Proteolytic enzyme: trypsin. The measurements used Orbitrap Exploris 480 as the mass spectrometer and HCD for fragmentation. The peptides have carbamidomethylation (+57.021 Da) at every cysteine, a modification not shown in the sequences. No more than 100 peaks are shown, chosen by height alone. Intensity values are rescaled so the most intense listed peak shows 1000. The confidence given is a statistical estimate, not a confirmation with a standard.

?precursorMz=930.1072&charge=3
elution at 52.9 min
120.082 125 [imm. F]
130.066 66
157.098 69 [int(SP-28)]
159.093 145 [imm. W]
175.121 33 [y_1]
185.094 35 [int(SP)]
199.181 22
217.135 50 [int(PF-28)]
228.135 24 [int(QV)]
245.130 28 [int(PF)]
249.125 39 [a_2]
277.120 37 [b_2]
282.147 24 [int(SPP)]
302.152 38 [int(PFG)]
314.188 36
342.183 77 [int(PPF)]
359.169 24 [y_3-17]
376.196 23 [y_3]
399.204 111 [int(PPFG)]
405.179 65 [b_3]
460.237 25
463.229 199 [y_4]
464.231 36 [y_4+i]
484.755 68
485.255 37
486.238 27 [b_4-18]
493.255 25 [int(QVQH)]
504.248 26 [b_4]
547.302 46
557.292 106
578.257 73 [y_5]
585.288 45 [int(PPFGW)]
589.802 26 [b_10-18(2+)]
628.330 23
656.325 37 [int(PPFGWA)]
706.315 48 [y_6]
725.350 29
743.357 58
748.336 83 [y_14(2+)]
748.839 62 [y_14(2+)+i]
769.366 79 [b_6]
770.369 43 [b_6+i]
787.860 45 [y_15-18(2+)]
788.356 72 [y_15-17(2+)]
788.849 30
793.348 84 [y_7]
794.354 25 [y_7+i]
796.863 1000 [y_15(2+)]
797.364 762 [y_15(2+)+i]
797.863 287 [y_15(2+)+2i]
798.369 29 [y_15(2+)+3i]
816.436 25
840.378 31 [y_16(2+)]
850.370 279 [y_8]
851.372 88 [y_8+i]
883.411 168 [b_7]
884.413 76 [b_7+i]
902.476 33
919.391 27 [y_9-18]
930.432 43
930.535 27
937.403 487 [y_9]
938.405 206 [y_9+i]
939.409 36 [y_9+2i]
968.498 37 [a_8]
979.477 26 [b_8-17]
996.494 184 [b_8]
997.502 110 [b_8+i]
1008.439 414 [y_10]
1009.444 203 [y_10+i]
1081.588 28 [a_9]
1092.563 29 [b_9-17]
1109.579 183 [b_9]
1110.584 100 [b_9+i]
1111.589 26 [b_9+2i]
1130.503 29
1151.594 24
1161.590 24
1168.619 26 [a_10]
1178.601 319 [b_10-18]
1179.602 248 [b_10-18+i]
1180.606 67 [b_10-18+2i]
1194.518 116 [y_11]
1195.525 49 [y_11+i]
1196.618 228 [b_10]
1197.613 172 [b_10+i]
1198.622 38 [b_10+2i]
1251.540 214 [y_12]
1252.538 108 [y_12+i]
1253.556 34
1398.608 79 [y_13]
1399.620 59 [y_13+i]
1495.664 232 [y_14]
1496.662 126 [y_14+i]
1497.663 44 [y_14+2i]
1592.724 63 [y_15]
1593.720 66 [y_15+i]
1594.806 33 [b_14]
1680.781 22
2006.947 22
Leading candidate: FEQVQHNLLSPPFGWASGSQDSNSR
Probability correct: 0.99
Monoisotopic mass: 2787.3001 Da
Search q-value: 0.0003
Specificity: one end was not made by the enzyme
Order not fixed by the main ion series: F1-E2, Q5-H6, N23-S24